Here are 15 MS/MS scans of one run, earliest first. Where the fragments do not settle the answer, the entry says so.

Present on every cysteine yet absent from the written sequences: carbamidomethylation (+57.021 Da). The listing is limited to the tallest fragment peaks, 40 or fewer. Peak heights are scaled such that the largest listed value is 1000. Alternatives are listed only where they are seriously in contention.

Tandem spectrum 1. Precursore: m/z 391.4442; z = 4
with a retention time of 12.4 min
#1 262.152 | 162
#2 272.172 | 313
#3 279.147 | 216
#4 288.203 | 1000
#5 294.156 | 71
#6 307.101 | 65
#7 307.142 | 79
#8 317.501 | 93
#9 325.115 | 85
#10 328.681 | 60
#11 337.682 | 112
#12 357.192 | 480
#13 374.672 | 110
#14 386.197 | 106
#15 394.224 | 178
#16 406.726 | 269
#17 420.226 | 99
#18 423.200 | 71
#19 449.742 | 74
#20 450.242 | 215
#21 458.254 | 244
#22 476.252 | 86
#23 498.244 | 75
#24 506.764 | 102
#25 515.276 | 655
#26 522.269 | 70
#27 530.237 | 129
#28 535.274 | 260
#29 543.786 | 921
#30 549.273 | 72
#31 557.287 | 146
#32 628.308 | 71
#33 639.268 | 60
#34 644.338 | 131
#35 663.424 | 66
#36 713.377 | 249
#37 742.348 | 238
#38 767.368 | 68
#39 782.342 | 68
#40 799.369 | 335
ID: EVHERDPLAEDPR (prob. 45%)
Interpreted peaks: y2+ 272.172; b6-H2O++ 374.672; b7-H2O++ 423.200

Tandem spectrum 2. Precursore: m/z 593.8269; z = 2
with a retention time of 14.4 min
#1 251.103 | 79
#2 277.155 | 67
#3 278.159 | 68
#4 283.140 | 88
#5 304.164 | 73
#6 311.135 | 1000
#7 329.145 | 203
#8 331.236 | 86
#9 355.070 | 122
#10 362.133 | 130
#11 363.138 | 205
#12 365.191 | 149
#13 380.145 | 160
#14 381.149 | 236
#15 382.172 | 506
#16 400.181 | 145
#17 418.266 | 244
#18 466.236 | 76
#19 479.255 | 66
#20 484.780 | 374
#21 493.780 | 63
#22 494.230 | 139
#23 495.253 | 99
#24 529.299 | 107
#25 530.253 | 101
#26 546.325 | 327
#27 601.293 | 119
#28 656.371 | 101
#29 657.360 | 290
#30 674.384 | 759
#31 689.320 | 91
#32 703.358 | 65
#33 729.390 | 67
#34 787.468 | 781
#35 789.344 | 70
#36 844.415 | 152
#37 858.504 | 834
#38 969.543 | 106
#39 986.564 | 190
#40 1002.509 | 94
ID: EAQALQQSIAK (prob. 99%)
Interpreted peaks: y3+ 331.236; y4+ 418.266; y5+ 546.325; y6+ 674.384; y7+ 787.468; y8+ 858.504; y9+ 986.564; y9++ 493.780; y10++ 529.299; b3+ 329.145; b4+ 400.181; y6-H2O+ 656.371; y6-NH3+ 657.360; y9-NH3+ 969.543; y9-H2O++ 484.780; b3-H2O+ 311.135; b4-H2O+ 382.172; b5-H2O+ 495.253

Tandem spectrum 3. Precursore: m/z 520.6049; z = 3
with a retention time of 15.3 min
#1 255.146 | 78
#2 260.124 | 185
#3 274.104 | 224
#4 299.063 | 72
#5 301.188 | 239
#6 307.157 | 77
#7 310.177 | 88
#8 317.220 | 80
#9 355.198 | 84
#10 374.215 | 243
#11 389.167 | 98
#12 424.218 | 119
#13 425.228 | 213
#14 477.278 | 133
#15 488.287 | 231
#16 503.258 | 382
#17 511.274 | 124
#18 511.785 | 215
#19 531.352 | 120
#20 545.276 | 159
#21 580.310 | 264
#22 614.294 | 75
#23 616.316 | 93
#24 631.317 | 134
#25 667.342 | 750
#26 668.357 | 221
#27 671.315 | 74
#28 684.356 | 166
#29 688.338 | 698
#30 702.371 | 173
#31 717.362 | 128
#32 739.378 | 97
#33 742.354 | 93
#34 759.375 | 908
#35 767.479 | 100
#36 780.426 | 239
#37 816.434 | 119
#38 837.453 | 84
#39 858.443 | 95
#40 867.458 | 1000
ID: LVTTADTVAGQEAQR (prob. 90%)
Interpreted peaks: y3+ 374.215; y4+ 503.258; y5+ 631.317; y6+ 688.338; y7+ 759.375; y8+ 858.443; b7+ 702.371; y5-NH3+ 614.294; y5-H2O++ 307.157; y6-NH3+ 671.315; y7-NH3+ 742.354; b7-H2O+ 684.356; int TTAD 389.167
Another precursor seems to contribute: SGEVHTLLGK [z=2] - b3+ 274.104; y3+ 317.220; y5+ 531.352; y7+ 767.479; b8+ 837.453

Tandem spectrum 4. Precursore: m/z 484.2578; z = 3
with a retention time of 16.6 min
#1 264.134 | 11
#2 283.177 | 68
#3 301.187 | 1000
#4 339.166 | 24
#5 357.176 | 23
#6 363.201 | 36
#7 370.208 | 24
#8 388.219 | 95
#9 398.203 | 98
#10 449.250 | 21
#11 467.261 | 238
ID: FRVTETGDEVVAK (prob. 60%)
Interpreted peaks: no ion series assigned

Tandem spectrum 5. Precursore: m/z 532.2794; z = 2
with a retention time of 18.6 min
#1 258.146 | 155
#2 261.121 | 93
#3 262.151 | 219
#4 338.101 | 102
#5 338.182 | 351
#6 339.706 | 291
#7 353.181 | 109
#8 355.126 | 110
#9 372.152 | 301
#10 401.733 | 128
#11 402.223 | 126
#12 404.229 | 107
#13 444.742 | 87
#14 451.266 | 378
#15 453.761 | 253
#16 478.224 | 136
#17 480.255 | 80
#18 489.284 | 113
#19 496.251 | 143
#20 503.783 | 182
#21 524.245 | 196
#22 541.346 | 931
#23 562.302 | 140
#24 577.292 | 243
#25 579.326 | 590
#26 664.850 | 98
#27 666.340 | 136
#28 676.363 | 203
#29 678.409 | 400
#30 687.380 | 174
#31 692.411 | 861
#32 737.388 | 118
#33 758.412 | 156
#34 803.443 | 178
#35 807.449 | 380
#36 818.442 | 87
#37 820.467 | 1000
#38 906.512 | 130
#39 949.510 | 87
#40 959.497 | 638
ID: NEQLQLYR (prob. 99%)
Interpreted peaks: y2+ 338.182; y3+ 451.266; y4+ 579.326; y5+ 692.411; y6+ 820.467; y7+ 949.510; b3+ 372.152; y4-NH3+ 562.302; y6-NH3+ 803.443; y6-NH3++ 402.223; b3-NH3+ 355.126

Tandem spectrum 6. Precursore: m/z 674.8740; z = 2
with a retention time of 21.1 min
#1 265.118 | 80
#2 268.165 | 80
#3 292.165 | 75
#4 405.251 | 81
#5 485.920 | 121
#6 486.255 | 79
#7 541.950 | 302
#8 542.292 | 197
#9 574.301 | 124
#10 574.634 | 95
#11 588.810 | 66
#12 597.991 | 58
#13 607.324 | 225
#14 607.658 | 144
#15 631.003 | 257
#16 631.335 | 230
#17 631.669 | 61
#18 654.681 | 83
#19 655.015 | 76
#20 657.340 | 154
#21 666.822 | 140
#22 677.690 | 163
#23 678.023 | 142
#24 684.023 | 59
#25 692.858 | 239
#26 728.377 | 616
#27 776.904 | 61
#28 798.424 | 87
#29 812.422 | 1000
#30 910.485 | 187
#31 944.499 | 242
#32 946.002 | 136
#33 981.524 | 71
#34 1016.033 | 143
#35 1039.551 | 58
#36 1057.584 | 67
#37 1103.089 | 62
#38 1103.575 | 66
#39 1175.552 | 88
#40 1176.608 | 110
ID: YKLPVTGCVVGR (prob. 60%)
Interpreted peaks: y9+ 944.499; y10+ 1057.584; b2+ 292.165; b3+ 405.251; y10-H2O+ 1039.551

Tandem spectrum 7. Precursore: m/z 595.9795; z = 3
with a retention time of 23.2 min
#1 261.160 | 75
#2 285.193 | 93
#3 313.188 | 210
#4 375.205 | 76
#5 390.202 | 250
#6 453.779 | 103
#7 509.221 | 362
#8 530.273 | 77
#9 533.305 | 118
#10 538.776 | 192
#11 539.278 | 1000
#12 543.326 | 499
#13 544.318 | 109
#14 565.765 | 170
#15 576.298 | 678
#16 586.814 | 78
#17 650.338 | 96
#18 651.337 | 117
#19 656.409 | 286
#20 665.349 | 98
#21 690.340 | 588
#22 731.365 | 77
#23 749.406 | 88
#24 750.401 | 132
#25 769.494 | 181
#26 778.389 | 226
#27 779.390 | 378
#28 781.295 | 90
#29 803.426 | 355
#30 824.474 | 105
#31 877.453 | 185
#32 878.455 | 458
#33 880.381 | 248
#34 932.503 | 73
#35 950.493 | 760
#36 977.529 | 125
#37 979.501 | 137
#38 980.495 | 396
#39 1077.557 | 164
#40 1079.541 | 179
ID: GVDHDGEAVHLLPLSAR (prob. 90%)
Interpreted peaks: y5+ 543.326; y6+ 656.409; y7+ 769.494; y8++ 453.779; b9+ 880.381; b10++ 509.221; b11++ 565.765

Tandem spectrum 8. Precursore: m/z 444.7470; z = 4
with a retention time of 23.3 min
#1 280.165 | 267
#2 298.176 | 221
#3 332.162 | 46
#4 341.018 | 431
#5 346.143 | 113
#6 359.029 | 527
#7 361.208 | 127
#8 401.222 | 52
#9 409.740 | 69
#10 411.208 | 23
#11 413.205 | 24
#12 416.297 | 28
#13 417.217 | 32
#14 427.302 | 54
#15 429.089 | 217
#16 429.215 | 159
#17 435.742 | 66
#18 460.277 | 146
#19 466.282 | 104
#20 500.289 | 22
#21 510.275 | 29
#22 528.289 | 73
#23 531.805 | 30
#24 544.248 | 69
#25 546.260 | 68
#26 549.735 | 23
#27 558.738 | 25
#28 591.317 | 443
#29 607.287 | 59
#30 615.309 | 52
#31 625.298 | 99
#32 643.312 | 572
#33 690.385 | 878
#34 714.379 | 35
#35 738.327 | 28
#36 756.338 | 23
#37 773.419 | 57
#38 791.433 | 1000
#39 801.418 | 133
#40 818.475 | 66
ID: SDKAVNVMLSDTVLKR (prob. 90%)
Interpreted peaks: y3+ 416.297; y7+ 818.475; y7++ 409.740; y8++ 466.282; y9++ 531.805; b6+ 615.309; b7+ 714.379

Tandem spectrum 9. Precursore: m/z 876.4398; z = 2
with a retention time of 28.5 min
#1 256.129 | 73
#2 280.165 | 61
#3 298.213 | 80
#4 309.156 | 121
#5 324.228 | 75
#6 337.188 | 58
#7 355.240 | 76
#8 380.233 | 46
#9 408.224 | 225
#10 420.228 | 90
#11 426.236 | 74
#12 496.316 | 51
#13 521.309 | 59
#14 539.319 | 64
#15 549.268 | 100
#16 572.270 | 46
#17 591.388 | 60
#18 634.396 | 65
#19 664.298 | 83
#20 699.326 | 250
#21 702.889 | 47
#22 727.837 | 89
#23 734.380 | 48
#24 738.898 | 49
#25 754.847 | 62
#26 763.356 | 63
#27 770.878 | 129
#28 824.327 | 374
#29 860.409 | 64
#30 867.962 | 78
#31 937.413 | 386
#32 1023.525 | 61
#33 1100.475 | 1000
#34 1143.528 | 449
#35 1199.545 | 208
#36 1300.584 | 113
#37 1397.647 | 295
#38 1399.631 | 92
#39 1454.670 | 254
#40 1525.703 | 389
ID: LIAGPTVYICDECIK (prob. 99%)
Interpreted peaks: y3+ 420.228; y4+ 549.268; y5+ 664.298; y6+ 824.327; y7+ 937.413; y8+ 1100.475; y9+ 1199.545; y10+ 1300.584; y11+ 1397.647; y11++ 699.326; y12+ 1454.670; y12++ 727.837; y13+ 1525.703; y13++ 763.356; b3+ 298.213; y13-NH3++ 754.847; b7-H2O+ 634.396; int GPT 256.129

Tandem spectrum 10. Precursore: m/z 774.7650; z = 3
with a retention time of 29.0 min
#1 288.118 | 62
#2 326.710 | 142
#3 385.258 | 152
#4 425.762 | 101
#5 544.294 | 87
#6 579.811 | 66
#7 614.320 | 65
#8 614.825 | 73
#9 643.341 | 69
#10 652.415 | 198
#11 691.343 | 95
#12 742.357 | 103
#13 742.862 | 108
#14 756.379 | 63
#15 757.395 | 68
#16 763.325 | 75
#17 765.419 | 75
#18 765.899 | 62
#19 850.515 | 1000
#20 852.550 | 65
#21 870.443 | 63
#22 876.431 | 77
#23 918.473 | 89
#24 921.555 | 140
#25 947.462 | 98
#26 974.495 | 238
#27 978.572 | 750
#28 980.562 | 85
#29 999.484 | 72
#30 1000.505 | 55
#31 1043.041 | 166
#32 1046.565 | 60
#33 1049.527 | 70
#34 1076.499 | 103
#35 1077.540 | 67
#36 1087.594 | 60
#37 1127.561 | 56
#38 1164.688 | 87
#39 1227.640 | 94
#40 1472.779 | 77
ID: GKAFEASPSVIASVGAPTPAVPLR (prob. 90%)
Interpreted peaks: y3+ 385.258; y6+ 652.415; y6++ 326.710; y8+ 850.515; y8++ 425.762; y9+ 921.555; y10+ 978.572; y12+ 1164.688; b7+ 691.343; b10+ 974.495; b11++ 544.294; b12++ 579.811; b16+ 1472.779; b13-H2O+ 1227.640; b13-H2O++ 614.320; int EAS 288.118; b13-H2O++ isotope 614.825

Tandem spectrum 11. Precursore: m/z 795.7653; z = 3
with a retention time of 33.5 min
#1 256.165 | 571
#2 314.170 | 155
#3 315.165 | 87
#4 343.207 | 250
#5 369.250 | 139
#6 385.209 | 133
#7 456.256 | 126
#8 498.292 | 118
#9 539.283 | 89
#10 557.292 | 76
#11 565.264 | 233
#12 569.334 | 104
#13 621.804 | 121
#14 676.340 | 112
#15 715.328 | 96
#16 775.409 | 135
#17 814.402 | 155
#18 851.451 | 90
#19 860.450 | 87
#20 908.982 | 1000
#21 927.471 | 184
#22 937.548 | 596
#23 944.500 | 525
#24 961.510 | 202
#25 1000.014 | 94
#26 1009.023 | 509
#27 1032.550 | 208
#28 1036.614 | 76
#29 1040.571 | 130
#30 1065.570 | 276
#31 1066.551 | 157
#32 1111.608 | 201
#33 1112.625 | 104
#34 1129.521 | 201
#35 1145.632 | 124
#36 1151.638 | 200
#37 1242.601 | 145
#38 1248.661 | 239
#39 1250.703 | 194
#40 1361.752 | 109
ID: AAILEAPTAADIHALIVQEDARP (prob. 99%)
Interpreted peaks: y3+ 343.207; y6+ 715.328; y7+ 814.402; y8+ 927.471; y9+ 1040.571; y10+ 1111.608; y11+ 1248.661; y12+ 1361.752; y16++ 860.450; y17++ 908.982; y18++ 944.500; y19++ 1009.023; y20++ 1065.570; b3+ 256.165; b4+ 369.250; b5+ 498.292; b6+ 569.334; y16-H2O++ 851.451; y19-H2O++ 1000.014; int LEA 314.170

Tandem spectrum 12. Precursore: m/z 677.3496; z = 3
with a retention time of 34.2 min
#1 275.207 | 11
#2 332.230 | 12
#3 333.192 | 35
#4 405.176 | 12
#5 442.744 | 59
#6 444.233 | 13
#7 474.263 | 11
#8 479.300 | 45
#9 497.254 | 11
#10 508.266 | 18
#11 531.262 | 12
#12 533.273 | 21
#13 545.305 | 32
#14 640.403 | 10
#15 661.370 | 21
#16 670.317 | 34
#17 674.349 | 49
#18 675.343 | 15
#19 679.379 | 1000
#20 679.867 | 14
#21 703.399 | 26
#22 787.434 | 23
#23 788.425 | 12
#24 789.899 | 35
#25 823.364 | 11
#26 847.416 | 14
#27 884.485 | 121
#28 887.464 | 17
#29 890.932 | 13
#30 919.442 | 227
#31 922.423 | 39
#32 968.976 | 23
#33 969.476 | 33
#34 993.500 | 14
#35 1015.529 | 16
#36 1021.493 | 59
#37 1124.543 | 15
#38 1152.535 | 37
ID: VVGSDGSQLGVM(ox)PLEAALDR (prob. 90%)
Interpreted peaks: y4+ 474.263; y5+ 545.305; y6+ 674.349; y7+ 787.434; y8+ 884.485; y8++ 442.744

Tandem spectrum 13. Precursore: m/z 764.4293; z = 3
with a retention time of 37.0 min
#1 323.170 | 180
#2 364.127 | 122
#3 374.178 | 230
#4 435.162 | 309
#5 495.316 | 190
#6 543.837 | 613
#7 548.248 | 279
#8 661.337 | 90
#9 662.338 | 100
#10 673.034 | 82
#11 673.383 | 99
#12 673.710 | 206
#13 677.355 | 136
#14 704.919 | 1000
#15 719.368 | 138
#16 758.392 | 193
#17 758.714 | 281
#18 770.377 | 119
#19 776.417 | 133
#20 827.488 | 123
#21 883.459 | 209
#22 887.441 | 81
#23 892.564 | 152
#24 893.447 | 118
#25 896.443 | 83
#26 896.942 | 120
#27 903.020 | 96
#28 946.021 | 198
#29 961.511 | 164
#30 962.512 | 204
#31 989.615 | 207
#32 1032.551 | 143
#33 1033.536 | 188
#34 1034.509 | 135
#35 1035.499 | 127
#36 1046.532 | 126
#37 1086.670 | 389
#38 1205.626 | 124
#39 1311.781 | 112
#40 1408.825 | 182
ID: LMELPDLAPPGAPPPLLLTHAK (prob. 90%)
Interpreted peaks: y8+ 892.564; y9+ 989.615; y9++ 495.316; y10+ 1086.670; y10++ 543.837; y13+ 1311.781; y14+ 1408.825; y14++ 704.919; y18++ 903.020; b3+ 374.178; b8+ 883.459; b12+ 1205.626; b9-H2O+ 962.512; int APPG 323.170

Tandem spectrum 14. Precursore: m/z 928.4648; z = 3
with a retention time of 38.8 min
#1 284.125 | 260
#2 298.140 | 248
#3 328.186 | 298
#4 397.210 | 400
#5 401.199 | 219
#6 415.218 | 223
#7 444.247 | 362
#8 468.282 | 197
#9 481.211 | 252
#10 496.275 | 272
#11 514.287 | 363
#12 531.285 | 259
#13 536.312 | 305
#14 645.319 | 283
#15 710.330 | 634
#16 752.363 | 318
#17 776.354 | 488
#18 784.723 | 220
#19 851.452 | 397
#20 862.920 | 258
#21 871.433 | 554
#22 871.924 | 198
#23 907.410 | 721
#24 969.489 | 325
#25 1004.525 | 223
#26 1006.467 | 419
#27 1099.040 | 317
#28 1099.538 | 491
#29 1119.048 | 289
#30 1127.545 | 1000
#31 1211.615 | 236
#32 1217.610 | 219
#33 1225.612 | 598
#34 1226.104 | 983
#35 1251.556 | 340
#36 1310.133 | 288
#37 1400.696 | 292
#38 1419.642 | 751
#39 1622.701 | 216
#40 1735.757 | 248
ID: VLDSVPDPLILSDPAGGMVMMNSPAEK (prob. 90%)
Interpreted peaks: y4+ 444.247; y5+ 531.285; y6+ 645.319; y7+ 776.354; y8+ 907.410; y9+ 1006.467; y12+ 1251.556; y14+ 1419.642; y14++ 710.330; b3+ 328.186; b4+ 415.218; b5+ 514.287; b4-H2O+ 397.210; b5-H2O+ 496.275; int DPA 284.125; int PAE 298.140

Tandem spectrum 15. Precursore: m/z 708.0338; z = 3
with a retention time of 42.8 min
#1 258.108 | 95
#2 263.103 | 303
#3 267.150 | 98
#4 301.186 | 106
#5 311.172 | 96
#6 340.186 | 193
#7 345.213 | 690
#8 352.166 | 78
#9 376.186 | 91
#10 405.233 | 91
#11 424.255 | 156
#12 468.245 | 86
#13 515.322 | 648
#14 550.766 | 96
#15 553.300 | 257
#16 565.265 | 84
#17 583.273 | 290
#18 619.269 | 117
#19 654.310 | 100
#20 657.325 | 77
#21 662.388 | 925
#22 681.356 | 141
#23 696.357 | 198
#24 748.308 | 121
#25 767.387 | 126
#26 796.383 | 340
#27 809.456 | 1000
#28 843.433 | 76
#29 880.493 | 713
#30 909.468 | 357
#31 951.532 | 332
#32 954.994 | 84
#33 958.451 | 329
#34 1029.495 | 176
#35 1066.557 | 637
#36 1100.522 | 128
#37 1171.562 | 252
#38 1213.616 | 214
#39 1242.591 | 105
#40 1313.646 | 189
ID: AAAPIEGADLFDAAFFGITPK (prob. 99%)
Interpreted peaks: y3+ 345.213; y5+ 515.322; y6+ 662.388; y7+ 809.456; y7++ 405.233; y8+ 880.493; y9+ 951.532; y10+ 1066.557; y11+ 1213.616; y18++ 954.994; b4+ 311.172; b5+ 424.255; b6+ 553.300; b8+ 681.356; b9+ 796.383; b10+ 909.468; b12+ 1171.562; b13+ 1242.591; b14+ 1313.646; int EGA 258.108; int FD 263.103; int PIE 340.186; int FFG 352.166; int DLF 376.186; int PIEGA 468.245; int PIEGAD 583.273

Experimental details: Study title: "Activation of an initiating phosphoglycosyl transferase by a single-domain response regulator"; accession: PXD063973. Sample source (organism): Myxococcus xanthus DK 1622. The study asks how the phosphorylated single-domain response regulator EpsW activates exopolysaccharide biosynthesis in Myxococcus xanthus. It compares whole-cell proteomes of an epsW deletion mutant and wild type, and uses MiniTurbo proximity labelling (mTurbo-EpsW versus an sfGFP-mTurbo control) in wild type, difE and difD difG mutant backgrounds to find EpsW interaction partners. Recorded for this sample: strain: DK1622 background; material: cells. The protein sample was treated with trypsin for digestion. Data were collected with HCD fragmentation on Orbitrap Exploris 480.